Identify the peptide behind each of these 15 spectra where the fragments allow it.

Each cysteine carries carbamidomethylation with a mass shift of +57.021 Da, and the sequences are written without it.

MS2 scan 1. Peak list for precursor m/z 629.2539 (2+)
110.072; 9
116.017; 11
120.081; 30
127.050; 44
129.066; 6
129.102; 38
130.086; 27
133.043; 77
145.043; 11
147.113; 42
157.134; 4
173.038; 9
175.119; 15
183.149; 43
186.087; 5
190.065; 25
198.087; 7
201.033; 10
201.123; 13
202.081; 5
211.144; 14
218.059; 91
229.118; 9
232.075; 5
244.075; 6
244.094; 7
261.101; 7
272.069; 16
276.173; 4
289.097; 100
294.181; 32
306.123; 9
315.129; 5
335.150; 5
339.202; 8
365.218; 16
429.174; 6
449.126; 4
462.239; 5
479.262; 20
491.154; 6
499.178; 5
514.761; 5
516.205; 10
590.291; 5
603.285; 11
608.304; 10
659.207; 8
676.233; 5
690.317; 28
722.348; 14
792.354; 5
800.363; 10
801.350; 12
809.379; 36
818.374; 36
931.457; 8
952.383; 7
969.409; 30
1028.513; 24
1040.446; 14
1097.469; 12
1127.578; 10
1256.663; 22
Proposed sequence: CGEDNEGYSVK
Posterior probability: 0.45
Marked peaks: 147.113 (y1), 1040.446 (y9), 1097.469 (y10), 218.059 (b2), 129.102 (y1-H2O), 130.086 (y1-NH3), 133.043 (a1), 190.065 (a2)

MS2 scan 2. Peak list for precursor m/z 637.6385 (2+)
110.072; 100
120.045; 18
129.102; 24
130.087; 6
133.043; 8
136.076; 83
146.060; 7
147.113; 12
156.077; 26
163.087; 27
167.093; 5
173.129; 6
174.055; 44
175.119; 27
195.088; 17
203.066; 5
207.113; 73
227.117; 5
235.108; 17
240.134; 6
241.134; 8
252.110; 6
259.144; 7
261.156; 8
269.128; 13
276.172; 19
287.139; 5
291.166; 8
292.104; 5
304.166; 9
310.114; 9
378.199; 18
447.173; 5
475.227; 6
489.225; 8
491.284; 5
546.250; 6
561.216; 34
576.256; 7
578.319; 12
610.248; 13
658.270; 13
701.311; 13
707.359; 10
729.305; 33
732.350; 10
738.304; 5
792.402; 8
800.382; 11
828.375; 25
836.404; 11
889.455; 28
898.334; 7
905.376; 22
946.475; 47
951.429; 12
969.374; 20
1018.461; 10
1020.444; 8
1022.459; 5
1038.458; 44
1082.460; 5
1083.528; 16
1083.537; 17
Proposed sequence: no reliable match

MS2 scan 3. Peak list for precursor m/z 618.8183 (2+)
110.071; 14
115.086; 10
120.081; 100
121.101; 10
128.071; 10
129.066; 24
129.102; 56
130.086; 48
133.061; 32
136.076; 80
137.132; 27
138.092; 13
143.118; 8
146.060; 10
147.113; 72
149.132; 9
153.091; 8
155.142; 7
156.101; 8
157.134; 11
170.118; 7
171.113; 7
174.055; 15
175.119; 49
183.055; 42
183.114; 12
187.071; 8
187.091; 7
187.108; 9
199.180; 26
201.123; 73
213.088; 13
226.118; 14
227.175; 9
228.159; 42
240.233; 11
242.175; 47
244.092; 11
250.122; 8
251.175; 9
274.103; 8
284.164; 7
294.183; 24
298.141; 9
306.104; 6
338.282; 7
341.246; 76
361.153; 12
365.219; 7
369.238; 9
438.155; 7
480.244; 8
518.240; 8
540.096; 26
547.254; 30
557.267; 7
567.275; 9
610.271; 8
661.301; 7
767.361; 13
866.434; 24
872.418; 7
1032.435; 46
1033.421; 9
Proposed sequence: unassigned

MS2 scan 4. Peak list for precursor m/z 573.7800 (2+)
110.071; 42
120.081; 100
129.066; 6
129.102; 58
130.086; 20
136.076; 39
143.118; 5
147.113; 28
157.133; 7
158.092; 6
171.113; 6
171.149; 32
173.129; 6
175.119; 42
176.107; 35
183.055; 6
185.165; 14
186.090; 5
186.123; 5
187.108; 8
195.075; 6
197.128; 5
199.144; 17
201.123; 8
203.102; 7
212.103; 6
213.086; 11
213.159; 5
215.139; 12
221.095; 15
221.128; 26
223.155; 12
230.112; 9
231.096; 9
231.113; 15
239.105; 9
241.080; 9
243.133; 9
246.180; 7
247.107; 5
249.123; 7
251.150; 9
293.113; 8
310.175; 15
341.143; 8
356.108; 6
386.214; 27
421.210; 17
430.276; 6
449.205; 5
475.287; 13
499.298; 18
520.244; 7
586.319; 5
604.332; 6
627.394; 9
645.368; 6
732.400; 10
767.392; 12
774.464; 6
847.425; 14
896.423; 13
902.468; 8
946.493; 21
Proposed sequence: no confident match

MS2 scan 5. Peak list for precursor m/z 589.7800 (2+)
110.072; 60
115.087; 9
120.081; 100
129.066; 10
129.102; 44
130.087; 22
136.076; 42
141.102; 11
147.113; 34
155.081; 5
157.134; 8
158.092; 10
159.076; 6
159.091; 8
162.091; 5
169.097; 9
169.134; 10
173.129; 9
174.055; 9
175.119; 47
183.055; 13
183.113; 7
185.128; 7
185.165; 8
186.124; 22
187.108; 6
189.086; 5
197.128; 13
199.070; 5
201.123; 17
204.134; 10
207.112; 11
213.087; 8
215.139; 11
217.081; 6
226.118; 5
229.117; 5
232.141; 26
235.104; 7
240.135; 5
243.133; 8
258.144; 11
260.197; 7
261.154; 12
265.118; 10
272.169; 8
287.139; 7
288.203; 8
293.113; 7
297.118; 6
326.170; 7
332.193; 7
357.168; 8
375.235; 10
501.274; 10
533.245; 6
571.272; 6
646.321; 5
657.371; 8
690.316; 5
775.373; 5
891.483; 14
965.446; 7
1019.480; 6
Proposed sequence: not identified

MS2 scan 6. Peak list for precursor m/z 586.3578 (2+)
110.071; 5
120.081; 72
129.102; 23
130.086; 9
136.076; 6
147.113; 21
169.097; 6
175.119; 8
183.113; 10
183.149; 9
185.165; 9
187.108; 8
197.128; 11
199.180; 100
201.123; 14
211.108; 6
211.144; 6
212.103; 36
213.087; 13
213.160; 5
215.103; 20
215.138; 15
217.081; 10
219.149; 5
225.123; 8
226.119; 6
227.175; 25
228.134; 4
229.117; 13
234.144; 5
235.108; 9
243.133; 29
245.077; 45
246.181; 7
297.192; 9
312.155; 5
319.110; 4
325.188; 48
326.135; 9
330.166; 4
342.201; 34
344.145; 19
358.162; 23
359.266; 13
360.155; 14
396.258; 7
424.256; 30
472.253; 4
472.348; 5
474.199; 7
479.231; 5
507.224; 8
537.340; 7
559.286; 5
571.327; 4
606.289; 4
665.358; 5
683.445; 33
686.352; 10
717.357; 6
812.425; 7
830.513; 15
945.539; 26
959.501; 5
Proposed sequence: unknown

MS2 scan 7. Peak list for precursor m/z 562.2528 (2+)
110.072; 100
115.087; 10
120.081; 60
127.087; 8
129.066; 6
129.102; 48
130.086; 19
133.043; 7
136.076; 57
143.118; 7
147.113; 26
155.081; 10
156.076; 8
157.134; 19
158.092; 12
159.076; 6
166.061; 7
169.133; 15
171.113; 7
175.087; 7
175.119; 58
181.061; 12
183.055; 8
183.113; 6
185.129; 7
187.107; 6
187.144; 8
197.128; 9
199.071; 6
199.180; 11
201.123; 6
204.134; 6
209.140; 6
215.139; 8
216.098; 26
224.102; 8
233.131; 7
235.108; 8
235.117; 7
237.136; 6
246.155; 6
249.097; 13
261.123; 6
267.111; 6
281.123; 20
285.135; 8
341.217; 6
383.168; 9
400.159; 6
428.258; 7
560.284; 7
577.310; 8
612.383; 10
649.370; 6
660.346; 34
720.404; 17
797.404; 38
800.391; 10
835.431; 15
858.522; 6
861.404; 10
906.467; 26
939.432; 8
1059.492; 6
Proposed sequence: unknown

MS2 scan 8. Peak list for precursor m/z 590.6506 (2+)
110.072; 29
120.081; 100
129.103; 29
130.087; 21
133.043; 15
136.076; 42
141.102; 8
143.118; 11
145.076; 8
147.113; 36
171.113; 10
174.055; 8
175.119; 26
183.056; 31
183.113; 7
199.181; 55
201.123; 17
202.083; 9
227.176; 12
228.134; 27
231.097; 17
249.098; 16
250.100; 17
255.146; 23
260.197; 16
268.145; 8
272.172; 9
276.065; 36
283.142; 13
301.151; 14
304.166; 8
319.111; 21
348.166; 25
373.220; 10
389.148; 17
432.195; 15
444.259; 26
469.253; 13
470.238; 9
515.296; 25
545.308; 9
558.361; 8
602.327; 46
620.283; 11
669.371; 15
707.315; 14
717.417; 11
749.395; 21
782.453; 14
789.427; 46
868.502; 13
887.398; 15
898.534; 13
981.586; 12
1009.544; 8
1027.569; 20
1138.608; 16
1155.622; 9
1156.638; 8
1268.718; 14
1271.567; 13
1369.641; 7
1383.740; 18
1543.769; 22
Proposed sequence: no reliable match

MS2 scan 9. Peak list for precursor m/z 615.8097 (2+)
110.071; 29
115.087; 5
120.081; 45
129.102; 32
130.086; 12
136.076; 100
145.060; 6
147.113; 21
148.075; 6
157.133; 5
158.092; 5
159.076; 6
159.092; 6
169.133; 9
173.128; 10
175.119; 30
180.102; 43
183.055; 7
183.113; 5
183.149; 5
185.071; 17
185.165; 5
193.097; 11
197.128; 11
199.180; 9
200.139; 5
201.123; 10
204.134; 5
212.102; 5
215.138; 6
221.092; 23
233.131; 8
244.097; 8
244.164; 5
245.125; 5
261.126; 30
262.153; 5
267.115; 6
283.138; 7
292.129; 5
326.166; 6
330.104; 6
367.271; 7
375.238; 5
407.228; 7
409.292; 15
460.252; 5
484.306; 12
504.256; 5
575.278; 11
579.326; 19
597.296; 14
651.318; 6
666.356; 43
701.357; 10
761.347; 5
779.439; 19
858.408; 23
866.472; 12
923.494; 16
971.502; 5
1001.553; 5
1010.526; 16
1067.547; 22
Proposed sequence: unassigned

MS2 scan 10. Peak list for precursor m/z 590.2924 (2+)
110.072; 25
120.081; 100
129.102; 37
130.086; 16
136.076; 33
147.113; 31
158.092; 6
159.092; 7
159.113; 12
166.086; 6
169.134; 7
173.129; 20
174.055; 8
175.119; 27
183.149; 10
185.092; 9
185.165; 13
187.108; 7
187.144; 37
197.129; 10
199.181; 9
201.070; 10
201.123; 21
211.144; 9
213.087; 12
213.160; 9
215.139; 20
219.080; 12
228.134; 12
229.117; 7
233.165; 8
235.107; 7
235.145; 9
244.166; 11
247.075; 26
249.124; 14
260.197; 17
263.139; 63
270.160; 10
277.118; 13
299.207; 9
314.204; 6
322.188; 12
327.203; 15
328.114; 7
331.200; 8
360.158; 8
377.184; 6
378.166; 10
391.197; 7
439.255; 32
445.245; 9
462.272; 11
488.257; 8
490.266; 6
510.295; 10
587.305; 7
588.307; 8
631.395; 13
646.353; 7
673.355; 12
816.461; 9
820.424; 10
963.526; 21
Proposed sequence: no peptide assigned

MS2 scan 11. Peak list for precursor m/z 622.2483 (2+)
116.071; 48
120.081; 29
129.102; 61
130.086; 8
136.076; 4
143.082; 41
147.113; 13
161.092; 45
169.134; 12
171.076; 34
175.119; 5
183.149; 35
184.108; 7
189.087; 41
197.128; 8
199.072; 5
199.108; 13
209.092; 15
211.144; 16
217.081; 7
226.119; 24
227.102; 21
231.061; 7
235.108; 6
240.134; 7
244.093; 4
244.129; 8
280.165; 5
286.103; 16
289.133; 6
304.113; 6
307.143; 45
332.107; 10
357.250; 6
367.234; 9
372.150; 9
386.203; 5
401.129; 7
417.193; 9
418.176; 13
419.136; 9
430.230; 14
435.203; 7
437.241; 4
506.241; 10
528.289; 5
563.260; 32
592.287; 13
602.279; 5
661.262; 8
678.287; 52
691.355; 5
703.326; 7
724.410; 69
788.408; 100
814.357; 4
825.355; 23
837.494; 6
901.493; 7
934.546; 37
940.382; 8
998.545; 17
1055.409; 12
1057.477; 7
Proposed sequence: unidentified

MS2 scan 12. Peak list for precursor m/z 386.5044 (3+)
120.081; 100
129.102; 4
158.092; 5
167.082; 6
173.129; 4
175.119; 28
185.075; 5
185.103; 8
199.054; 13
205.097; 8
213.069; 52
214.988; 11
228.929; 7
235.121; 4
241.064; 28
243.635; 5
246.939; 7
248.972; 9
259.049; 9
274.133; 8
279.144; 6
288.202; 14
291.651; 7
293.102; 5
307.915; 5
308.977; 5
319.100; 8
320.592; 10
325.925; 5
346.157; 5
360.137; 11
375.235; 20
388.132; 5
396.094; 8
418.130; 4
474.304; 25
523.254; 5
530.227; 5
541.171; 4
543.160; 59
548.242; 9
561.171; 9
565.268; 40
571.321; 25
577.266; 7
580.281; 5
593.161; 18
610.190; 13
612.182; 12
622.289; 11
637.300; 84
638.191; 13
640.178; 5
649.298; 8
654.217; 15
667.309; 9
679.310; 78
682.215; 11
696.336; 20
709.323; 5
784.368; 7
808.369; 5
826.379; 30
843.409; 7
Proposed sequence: no confident match

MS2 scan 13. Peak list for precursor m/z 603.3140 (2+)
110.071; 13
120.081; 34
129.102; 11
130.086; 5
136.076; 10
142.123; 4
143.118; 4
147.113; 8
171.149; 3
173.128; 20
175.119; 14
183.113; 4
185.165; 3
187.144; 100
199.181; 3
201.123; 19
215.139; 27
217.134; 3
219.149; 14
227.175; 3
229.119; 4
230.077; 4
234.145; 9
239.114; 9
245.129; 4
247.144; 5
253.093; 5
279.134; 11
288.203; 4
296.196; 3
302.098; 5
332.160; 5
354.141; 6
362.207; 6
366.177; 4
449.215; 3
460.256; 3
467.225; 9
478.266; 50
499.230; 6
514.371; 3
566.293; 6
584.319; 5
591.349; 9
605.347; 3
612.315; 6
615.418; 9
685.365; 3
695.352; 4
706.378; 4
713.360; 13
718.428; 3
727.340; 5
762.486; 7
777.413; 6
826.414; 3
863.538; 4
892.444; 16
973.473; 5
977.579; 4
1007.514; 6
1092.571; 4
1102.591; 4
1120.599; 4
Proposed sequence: unknown

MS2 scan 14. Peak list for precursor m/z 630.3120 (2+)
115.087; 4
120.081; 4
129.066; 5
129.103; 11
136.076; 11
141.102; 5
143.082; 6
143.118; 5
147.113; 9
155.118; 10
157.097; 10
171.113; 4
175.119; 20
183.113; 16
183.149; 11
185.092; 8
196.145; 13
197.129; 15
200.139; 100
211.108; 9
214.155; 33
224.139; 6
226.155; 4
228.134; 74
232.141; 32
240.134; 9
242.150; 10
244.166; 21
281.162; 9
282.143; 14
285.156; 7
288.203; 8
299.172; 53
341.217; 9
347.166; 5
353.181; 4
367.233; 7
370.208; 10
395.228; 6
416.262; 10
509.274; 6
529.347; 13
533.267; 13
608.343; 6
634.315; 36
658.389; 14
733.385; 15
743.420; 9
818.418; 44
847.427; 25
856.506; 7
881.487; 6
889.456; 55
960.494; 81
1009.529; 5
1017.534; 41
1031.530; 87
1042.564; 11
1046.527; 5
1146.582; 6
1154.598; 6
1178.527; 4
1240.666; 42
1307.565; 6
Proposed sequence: unknown

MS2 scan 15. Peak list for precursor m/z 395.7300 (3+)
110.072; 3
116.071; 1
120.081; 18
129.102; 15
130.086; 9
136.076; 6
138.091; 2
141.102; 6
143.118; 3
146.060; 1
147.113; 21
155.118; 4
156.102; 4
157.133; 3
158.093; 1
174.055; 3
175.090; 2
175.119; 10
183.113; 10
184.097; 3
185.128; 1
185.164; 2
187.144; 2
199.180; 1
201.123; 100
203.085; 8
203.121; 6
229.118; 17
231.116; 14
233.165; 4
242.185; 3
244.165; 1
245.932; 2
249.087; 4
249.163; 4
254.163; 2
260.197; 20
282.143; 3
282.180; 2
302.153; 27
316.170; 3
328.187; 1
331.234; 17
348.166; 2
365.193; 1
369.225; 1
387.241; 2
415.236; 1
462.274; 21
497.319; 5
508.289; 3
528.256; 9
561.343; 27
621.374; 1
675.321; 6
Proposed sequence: unassigned

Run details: Species in the dataset: Spodoptera frugiperda and Trichoplusia ni. Proteolytic enzyme: trypsin. Charge deconvolution was applied to those fragments whose charge was readable.